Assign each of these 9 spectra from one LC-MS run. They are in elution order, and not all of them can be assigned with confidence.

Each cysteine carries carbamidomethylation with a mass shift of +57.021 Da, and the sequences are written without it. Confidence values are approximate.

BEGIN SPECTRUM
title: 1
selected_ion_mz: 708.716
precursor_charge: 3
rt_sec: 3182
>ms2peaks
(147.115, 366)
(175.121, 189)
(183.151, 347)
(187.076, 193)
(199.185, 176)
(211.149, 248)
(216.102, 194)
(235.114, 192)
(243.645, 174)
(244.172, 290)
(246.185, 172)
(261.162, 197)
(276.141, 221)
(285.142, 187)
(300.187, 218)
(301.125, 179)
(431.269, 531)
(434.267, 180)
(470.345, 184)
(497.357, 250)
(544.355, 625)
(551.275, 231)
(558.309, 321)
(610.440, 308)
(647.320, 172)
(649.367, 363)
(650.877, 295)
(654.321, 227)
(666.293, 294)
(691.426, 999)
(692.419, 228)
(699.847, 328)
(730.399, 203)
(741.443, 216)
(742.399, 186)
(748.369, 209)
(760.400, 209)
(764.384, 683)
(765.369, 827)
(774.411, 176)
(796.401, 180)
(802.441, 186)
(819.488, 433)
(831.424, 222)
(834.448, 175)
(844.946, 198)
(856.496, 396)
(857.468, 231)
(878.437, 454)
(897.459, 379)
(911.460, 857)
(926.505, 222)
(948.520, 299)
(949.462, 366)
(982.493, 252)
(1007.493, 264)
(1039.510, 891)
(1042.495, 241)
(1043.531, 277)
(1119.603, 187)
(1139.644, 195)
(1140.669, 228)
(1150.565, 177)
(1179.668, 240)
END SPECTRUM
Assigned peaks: 147.115 y1 +K, 246.185 y2 +V, 434.267 y4 +ST, 649.367 y6 +SQ, 764.384 y7 +D, 911.460 y8 +F, 982.493 y9 +A, 1039.510 y10 +G, 497.357 b5, 610.440 b6 +L, 856.496 b8 +MD, 1150.565 y11-NH3, 211.149 b2-NH3
Potential peptides:
  KVAVVLMDTQGAFDSQSTVK [highly likely, 90%]
Modified residues: none | Share of listed intensity explained: 27% | Bond coverage: 11 of 19

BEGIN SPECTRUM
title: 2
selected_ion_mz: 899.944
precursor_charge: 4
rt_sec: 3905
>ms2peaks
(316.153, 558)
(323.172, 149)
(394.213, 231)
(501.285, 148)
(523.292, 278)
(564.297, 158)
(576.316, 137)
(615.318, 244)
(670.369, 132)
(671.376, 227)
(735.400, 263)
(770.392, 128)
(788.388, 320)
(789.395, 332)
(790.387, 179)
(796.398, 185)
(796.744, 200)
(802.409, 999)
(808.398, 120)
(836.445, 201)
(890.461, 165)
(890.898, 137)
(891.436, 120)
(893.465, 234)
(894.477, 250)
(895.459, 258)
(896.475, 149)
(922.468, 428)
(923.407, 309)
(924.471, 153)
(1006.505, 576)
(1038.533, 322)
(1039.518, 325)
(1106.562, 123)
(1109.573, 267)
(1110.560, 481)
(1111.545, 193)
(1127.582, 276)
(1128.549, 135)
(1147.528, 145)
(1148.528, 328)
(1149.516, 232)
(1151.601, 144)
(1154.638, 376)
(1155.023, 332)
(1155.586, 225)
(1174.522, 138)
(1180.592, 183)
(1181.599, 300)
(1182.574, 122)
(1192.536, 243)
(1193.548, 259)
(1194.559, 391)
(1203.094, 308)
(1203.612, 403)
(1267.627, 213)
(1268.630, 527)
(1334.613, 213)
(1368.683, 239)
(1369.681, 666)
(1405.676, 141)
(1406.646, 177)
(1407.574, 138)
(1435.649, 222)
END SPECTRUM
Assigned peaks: 501.285 y5, 735.400 y7 +PH, 836.445 y8 +T, 1127.582 y11 +PGH, 564.297 y11 2+, 922.468 y18 2+, 615.318 y18 3+, 1006.505 y20 2+ +PA, 1203.094 y25 2+, 802.409 y25 3+, 1180.592 y36 3+, 1109.573 y11-H2O, 1110.560 y11-NH3, 323.172 int(APPG), 394.213 int(PPGAA)
Potential peptides:
  GYEWDAGDVGAAPPGAAPAPGIFSSQPGHTPHPAASR [about even, 60%]

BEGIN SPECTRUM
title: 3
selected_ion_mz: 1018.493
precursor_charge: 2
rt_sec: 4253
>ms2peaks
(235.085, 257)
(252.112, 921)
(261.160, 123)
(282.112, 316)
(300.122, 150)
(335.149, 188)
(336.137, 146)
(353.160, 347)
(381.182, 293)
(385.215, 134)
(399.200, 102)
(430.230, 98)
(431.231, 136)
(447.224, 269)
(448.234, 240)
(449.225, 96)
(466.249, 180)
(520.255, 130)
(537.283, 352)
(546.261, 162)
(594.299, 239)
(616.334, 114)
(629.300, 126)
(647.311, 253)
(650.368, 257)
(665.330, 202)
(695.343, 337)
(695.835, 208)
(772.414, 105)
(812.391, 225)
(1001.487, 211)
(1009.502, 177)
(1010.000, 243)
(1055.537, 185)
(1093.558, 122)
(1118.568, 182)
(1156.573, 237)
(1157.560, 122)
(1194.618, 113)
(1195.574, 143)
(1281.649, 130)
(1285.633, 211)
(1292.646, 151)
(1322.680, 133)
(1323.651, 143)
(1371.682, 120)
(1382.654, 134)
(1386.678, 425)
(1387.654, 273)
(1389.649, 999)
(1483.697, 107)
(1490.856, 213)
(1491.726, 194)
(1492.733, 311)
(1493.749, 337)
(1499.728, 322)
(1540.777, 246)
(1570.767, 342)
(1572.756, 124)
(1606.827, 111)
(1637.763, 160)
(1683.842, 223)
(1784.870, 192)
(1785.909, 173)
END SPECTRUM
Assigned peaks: 1195.574 y10, 1389.649 y12 +PP, 695.343 y12 2+, 1637.763 y14 +FT, 300.122 b3 +DPS, 546.261 b5 +VF, 647.311 b6 +T, 282.112 b3-H2O, 381.182 b4-H2O, 629.300 b6-H2O
Potential peptides:
  DPSVFTPPSTCQMAQLEK [about even, 60%]
Probable co-eluting peptide: NHTLALTETGSVFAFGENK [z=2] - 252.112 b2, 261.160 y2, 353.160 b3, 447.224 y4, 466.249 b4, 537.283 b5, 650.368 b6, 665.330 y6, 1156.573 y11

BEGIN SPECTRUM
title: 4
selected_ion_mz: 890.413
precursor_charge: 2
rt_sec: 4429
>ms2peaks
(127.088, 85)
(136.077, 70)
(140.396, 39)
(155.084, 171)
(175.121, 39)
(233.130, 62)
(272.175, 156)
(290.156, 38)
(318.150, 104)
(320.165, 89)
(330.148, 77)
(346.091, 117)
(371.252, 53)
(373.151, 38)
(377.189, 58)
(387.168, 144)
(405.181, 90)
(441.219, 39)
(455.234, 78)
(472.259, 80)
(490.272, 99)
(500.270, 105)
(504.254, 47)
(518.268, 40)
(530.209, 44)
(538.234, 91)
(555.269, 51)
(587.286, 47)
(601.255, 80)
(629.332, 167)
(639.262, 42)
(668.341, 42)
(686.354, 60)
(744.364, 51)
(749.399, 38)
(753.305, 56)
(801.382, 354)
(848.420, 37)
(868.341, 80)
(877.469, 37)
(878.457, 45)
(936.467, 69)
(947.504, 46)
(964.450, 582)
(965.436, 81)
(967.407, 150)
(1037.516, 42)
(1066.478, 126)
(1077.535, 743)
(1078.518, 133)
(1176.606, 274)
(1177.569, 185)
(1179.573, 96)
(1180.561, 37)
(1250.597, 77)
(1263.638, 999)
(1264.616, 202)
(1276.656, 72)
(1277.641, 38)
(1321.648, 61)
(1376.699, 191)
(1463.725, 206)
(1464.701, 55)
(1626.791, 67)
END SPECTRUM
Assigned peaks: 639.262 y6, 753.305 y7 +N, 868.341 y8 +D, 967.407 y9 +V, 1066.478 y10 +V, 1179.573 y11 +L, 1250.597 y12 +A, 1321.648 y13 +A, 346.091 b3 +DDD, 530.209 b5 +IA, 601.255 b6 +A, 1180.561 b12-H2O
Potential peptides:
  DDDIAALVVDNGSGMCK [highly likely, 90%]
Modified residues: only the fixed ones | Share of listed intensity explained: 12% | Bond coverage: 9 of 16

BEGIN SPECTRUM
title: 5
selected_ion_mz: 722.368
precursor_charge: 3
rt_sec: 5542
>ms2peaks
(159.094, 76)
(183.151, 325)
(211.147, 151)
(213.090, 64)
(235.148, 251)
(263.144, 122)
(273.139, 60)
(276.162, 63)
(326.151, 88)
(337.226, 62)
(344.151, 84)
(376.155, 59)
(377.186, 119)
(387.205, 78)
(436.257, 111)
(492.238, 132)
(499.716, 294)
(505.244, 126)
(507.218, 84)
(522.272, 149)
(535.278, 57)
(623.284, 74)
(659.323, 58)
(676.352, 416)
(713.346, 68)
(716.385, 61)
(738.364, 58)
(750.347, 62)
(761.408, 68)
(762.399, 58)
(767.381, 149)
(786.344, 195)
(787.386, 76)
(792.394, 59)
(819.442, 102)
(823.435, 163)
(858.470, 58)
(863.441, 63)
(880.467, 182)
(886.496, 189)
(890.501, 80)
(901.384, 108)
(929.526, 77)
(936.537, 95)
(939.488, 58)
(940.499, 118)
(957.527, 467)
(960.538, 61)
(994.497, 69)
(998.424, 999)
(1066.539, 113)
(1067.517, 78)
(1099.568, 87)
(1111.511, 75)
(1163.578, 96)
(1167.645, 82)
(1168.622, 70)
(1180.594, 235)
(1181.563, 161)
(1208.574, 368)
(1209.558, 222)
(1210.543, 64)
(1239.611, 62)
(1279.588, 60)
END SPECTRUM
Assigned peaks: 276.162 y2 +EK, 492.238 y4 +SE, 623.284 y5 +M, 786.344 y6 +Y, 901.384 y7 +D, 998.424 y8 +P, 499.716 y8 2+, 1111.511 y9 +L, 1208.574 y10 +P, 1279.588 y11 +A, 326.151 b4, 522.272 b6 +PV, 676.352 b8 +PG, 886.496 b10 +PL, 957.527 b11 +A, 1167.645 b13 +PL, 863.441 y16-NH3 2+, 505.244 b6-NH3, 659.323 b8-NH3, 940.499 b11-NH3, 929.526 a11, 183.151 int(PL-CO), 211.147 int(PL), 213.090 int(PD), 376.155 int(PDY)
Potential peptides:
  GPGNPVPGPLAPLPDYMSEEK [highly likely, 90%]
Modified residues: none | Share of listed intensity explained: 56% | Bond coverage: 12 of 20

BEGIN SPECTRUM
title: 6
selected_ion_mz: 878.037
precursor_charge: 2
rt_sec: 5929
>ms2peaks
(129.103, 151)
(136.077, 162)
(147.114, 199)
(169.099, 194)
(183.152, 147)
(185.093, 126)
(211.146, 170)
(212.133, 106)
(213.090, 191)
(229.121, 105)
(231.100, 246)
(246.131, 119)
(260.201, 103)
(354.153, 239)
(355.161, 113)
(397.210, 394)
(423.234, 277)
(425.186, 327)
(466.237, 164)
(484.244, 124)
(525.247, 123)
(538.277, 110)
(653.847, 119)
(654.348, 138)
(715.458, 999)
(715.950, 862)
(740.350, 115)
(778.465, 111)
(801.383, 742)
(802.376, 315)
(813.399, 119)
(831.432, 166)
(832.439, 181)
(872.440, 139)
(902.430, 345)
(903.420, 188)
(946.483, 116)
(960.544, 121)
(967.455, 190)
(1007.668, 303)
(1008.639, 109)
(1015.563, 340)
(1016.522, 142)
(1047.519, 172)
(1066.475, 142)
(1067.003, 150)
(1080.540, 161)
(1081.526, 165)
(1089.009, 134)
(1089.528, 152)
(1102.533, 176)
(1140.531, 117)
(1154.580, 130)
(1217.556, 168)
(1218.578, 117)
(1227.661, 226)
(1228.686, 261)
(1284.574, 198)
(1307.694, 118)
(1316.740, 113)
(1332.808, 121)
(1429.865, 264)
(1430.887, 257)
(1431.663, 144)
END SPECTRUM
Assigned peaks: 147.114 y1 +K, 260.201 y2 +L, 1007.668 y9, 1332.808 y12 +PLD, 1429.865 y13 +P, 715.458 y13 2+, 213.090 b2 +DP, 423.234 b4 +LP, 129.103 y1-H2O, 185.093 a2
Potential peptides:
  DPLPPLDPQAIKPILK [highly likely, 90%]
Modified residues: none | Share of listed intensity explained: 21% | Bond coverage: 6 of 15

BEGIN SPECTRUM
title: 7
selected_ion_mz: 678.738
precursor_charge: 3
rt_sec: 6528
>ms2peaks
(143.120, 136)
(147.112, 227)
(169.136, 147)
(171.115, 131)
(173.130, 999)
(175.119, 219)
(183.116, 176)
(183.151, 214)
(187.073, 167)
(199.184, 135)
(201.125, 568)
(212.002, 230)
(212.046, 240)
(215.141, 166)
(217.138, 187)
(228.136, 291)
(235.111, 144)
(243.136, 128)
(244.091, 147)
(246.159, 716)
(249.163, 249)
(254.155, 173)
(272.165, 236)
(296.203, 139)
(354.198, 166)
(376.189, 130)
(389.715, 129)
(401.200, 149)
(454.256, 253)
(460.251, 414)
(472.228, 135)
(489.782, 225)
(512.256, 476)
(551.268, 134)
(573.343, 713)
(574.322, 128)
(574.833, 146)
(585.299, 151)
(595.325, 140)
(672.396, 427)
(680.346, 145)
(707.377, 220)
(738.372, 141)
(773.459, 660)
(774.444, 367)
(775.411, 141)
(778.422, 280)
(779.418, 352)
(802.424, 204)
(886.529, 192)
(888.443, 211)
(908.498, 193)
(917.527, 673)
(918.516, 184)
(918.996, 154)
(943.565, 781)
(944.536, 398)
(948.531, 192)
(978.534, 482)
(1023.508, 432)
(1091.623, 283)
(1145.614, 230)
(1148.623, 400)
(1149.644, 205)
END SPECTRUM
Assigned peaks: 175.119 y1 +R, 246.159 y2 +A, 460.251 y4 +VD, 573.343 y5 +L, 672.396 y6 +V, 773.459 y7 +T, 886.529 y8 +L, 943.565 y9 +G, 917.527 y17 2+, 201.125 b2 +SI, 454.256 b8 2+, 978.534 b9 +A, 1091.623 b10 +L, 1148.623 b11 +G, 574.833 b11 2+, 183.116 b2-H2O, 173.130 a2, 143.120 int(LG-CO), 171.115 int(LG), 187.073 int(DA), 215.141 int(LT), 228.136 int(VQ)
Potential peptides:
  SIPRPEVQALGLTVLVDAR [almost certain, 99%]
Modified residues: none | Share of listed intensity explained: 51% | Bond coverage: 11 of 18

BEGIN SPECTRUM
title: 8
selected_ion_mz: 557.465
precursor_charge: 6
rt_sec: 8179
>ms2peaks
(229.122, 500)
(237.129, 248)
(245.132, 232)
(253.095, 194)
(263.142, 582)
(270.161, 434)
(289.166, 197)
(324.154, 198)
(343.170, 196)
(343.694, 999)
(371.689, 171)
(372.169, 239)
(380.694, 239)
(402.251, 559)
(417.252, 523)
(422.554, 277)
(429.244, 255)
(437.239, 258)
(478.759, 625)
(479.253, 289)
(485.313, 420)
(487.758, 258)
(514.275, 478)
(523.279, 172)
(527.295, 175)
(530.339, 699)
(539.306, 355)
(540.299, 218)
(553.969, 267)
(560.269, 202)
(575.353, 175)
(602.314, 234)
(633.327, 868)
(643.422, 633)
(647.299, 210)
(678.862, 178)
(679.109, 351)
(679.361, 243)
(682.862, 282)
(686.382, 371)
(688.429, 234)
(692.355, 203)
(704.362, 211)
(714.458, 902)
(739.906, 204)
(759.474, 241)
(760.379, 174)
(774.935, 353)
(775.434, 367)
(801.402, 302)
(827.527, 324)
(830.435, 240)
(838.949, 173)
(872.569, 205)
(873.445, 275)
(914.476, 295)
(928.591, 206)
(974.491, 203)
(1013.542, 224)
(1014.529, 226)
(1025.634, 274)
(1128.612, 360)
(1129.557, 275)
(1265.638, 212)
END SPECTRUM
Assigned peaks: 289.166 y2 +NR, 402.251 y3 +L, 539.306 y4 +H, 270.161 y4 2+, 686.382 y5 +F, 343.694 y5 2+, 801.402 y6 +D, 914.476 y7 +L, 1013.542 y8 +V, 1265.638 y10 +HD, 633.327 y10 2+, 422.554 y10 3+, 682.862 y11 2+ +V, 774.935 y13 2+ +AL, 838.949 y14 2+ +Q, 343.170 b3 +NID, 527.295 b5 +LA, 692.355 b18 3+, 830.435 y14-NH3 2+, 479.253 b9-H2O 2+, 775.434 y13 2+ iso1
Potential peptides:
  NIDLATPLHHTWTYQALVHDVLDFHLNR [highly likely, 90%]
Modified residues: none | Share of listed intensity explained: 36% | Bond coverage: 13 of 27
Probable co-eluting peptide: HDHAVSLLTAASPTIALLLER [z=4] - 253.095 b2, 643.422 y5, 714.458 y6, 760.379 b7, 928.591 y8

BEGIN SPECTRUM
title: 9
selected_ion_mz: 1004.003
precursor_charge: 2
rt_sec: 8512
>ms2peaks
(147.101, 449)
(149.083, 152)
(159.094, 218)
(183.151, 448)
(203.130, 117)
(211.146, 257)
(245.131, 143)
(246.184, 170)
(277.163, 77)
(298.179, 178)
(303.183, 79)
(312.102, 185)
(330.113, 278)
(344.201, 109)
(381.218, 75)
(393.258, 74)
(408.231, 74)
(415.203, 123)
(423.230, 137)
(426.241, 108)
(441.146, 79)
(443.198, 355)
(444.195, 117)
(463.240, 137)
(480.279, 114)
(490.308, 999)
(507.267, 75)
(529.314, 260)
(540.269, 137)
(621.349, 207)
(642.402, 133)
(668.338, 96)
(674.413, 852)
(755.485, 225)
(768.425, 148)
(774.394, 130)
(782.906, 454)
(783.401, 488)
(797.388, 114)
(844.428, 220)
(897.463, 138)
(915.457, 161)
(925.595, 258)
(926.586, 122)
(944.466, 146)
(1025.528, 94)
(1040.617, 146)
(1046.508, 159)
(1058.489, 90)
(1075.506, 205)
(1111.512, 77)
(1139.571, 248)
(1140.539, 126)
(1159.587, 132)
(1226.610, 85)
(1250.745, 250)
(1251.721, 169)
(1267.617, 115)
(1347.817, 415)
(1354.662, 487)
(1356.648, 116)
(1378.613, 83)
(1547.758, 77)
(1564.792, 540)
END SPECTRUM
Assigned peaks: 303.183 y2 +QR, 844.428 y7, 915.457 y8 +A, 1046.508 y9 +M, 1159.587 y10 +L, 444.195 b4, 897.463 y8-H2O, 944.466 b8-NH3, 1075.506 b9-NH3, 159.094 immonium W
Potential peptides:
  DAAWYQLLMAPLSEDQR [highly likely, 90%]
Modified residues: none | Share of listed intensity explained: 12% | Bond coverage: 6 of 16

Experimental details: Taxonomy: Homo sapiens. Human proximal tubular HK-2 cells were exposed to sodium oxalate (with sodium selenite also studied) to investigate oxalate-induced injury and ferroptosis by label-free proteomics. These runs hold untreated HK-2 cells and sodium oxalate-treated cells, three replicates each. Experimental condition: strain: HK-2; material: cells. The enzyme used for digestion was trypsin. Precursors were fragmented using HCD; instrument: Q Exactive.